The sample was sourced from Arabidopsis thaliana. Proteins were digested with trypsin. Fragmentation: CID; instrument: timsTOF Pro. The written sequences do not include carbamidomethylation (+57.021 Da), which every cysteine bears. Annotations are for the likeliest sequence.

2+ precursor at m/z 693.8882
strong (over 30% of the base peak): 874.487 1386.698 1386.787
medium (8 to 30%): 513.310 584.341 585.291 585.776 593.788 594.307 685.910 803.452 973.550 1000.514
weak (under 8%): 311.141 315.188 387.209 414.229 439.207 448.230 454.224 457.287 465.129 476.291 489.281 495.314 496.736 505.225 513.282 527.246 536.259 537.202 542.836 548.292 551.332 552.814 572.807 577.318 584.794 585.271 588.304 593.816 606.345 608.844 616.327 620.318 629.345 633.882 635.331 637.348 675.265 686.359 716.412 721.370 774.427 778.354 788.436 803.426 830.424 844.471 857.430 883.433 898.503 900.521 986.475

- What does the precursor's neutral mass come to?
  Computed: 1385.762 Da. Method: (m/z − 1.00728) × 2.

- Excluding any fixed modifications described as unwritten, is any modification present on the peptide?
  No modification to report.

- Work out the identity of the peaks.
  y4 (489.281) | y6 (716.412) | y7 (803.426) | y8 (874.487) | y9 (973.550) | y10 2+ (551.332) | y11 2+ (608.844) | y12 2+ (637.348) | b4 (414.229) | b5 (513.310) | b6 (584.341) | b9 (898.503) | p (1386.787)

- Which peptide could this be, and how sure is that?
  1. LGDKVASVQISNR (99%)

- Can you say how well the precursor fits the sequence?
  The calculated m/z is 693.8886, so the error is -0.6 ppm.

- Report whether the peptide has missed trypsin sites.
  Missed sites: 1, after K4.